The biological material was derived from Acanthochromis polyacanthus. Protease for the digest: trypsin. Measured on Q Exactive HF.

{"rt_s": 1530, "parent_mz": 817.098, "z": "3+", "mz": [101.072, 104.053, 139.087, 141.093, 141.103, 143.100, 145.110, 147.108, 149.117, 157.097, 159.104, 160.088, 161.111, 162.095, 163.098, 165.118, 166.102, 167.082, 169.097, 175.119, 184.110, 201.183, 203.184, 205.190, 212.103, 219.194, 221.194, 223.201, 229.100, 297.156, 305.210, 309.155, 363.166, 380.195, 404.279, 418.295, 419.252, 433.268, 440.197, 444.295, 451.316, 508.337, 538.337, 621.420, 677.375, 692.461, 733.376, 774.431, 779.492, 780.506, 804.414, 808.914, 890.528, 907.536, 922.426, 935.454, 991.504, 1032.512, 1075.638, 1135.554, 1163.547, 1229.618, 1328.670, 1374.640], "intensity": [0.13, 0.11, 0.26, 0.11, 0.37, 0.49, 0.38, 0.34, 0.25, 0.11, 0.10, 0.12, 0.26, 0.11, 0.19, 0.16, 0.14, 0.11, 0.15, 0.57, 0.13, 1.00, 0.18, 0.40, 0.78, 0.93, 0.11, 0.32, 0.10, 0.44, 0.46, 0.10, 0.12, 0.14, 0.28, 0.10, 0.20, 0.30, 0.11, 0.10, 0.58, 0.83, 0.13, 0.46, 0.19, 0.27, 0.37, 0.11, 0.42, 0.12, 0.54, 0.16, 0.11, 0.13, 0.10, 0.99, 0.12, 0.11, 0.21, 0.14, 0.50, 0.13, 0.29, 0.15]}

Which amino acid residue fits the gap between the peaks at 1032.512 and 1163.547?
The spacing comes out at 131.035. That corresponds to methionine (M), residue mass 131.040.

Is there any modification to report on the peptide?
Yes, an iTRAQ 8-plex tag on the N-terminus and an iTRAQ 8-plex tag on K18.

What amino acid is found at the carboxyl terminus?
Lysine [K].

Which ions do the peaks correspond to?
101.072 [imm(Q)], 104.053 [imm(M)], 297.156 [int(PAQ)], 305.210 [tag ion], 309.155 [int(PNP)], 380.195 [int(PNPA)], 433.268 [b1+], 440.197 [int(PMPN)], 451.316 [y1+], 508.337 [y2+], 621.420 [y3+], 692.461 [y4+], 733.376 [b4+], 779.492 [y5+], 804.414 [b5+], 890.528 [y6-NH3+], 935.454 [b6+], 1032.512 [b7+], 1075.638 [y8+], 1135.554 [a8+], 1163.547 [b8+], 1374.640 [b10+]

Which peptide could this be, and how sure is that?
[+304.2054]-QGQDAMPMPNPAQSALGK[+304.2054]
Conf.: 99%
Next best: -

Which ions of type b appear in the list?
b1, b4, b5, b6, b7, b8 and b10.

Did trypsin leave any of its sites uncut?
There are none.

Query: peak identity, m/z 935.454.
The peak at m/z 935.454 is the ion b6+, which here means the first 6 residues (QGQDAM), charge 1+.